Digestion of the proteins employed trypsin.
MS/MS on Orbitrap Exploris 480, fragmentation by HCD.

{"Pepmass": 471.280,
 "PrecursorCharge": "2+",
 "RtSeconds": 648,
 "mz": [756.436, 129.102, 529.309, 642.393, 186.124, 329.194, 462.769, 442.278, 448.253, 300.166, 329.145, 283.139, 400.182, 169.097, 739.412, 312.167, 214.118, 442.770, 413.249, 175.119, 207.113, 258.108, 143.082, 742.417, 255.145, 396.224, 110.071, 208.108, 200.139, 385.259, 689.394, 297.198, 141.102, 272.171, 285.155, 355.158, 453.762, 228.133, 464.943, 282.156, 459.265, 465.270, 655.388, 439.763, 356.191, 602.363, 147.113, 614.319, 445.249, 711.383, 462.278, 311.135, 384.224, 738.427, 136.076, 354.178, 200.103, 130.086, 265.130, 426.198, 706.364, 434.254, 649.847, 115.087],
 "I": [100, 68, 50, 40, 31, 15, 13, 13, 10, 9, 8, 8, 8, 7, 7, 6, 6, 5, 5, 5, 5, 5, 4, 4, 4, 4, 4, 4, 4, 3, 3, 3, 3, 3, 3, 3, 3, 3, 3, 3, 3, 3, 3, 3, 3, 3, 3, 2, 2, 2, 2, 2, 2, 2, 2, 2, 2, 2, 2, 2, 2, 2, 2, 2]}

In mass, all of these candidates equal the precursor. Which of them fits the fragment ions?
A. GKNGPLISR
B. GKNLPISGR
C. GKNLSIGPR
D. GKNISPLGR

C, namely GKNLSIGPR. Counting the matched b and y ions gives 7 for A, 9 for B, 12 for C and 10 for D.

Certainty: 99%
Fragment assignments: 169.097 is b_2-NH3, 175.119 is y_1, 186.124 is b_2, 200.139 is internal-NL-CO, 228.133 is internal-NL, 255.145 is y_2-NH3, 272.171 is y_2, 282.156 is b_3-H2O, 283.139 is b_3-NH3, 300.166 is b_3, 312.167 is y_3-NH3, 329.194 is y_3, 384.224 is b_8++, 396.224 is b_4-NH3, 413.249 is b_4, 434.254 is y_8-NH3++, 442.278 is y_4, 442.770 is y_8++, 462.278 is precursor-H2O++, 462.769 is precursor-NH3++, 529.309 is y_5, 642.393 is y_6, 738.427 is y_7-H2O, 739.412 is y_7-NH3, 756.436 is y_7